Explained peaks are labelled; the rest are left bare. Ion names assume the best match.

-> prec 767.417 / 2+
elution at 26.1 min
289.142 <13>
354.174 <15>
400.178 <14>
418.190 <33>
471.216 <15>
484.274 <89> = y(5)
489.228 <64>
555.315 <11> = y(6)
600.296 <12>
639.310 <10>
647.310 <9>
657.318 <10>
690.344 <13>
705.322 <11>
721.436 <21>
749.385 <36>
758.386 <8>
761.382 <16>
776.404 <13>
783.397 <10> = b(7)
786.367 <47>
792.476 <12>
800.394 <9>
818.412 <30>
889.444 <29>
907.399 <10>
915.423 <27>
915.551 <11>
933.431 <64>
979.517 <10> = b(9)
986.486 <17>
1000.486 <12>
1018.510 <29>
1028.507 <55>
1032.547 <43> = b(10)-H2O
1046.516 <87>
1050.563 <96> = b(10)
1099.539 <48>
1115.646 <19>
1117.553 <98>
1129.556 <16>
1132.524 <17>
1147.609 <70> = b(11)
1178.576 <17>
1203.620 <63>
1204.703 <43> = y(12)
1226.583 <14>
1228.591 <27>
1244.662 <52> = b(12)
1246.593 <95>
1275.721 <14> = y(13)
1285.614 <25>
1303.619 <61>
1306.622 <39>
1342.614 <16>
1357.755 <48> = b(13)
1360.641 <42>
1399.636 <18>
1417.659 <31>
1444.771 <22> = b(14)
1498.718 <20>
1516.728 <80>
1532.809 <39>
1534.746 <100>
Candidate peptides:
1) EEAPSLRPVAPPISA: high
Mods: none
Chemical formula: C68H112N18O22
Calculated mass: 1532.8199 Da
Matched intensity: 24%
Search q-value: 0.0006
Cleavage: one end was not made by the enzyme

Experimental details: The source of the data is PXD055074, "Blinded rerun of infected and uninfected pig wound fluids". Material from Sus scrofa domesticus was analysed. Conditions of this sample: material: wound fluid from dressing; time: 24 hours post infection (day 1); extract: endogenous peptides (30 kDa filtrate). Protease used: trypsin. MS instrument: timsTOF HT.